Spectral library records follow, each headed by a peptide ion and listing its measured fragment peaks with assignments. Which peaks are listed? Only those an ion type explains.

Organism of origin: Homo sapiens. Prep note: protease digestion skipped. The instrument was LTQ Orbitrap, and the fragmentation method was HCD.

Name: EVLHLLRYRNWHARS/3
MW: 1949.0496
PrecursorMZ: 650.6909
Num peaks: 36
110.071 33 immonium H
112.087 5 immonium R-NH3
136.075 17 immonium Y
201.123 52 a2
211.107 7 b2-H2O
229.118 27 b2
433.254 7 int. LRY
451.264 5 a4
461.249 8 b4-H2O
470.246 5 y4
479.260 10 b4
536.957 11 y12+++
545.270 7 y8++
574.650 14 y13+++
590.852 6 b9++
592.346 6 b5
607.674 25 y14+++
614.807 7 y9-NH3++
644.686 43 precursor-H2O+++
645.017 100 precursor-NH3+++
656.323 9 y5
671.348 28 y10-NH3++
679.866 4 y10++
727.891 50 y11-NH3++
736.405 10 y11++
770.367 11 y6
796.420 49 y12-NH3++
800.438 6 b12-H2O++
804.932 9 y12++
805.435 10 y12++ isotope
809.446 17 b12++
809.943 18 b12++ isotope
844.957 13 b13++
852.962 38 y13-NH3++
861.468 6 y13++
861.976 8 y13++ isotope
Chance of being right: 99%